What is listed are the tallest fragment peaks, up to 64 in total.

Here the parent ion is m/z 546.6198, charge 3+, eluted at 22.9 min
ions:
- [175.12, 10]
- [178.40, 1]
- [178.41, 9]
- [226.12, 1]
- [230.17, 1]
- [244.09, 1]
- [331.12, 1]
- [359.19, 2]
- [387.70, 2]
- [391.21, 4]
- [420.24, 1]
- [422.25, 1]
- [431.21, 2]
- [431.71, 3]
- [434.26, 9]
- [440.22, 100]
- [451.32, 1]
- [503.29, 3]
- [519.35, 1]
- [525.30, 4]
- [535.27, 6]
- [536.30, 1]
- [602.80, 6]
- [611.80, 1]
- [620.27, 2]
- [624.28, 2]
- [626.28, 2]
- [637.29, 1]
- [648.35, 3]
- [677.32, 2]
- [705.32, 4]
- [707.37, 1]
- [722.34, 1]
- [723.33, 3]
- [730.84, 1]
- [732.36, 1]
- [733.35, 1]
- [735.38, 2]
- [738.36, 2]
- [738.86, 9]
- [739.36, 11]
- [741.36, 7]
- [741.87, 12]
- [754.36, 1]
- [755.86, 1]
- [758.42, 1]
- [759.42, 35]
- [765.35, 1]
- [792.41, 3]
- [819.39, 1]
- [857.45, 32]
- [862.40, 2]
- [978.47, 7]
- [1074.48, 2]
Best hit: (tmtpro)-ELPDPQESIQR with a sodium ion in place of a proton (+21.982 Da); the site is not settled
Assignment confidence: 0.40
Peak assignments: y1 = 175.12, int. PQ = 226.12, y7-H2O(2+) = 431.21, y7-NH3(2+) = 431.71, b1 = 434.26, y7(2+) = 440.22, y4 = 503.29, a2 = 519.35, y10(2+) = 602.80, y5-NH3 = 637.29, int. PQE(na)SIQ = 705.32, b4 = 759.42, y6-NH3 = 765.35, y7-NH3 = 862.40, y9-NH3 = 1074.48

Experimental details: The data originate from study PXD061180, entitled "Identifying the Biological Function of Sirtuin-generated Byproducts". The specimen is from Homo sapiens. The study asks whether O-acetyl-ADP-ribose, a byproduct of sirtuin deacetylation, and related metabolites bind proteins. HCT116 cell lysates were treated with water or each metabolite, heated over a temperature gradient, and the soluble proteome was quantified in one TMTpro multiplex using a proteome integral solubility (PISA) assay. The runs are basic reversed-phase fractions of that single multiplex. Experimental condition: strain: HCT116; material: cell lysate; extract: soluble fraction after 48-58 °C heat gradient; multiplexed treatments: water control, O-acetyl-ADP-ribose, ADP-ribose, nicotinamide, NAD, AMP (1 mM each). Peptides were generated by digestion with trypsin. Acquisition: HCD on Orbitrap Fusion Lumos.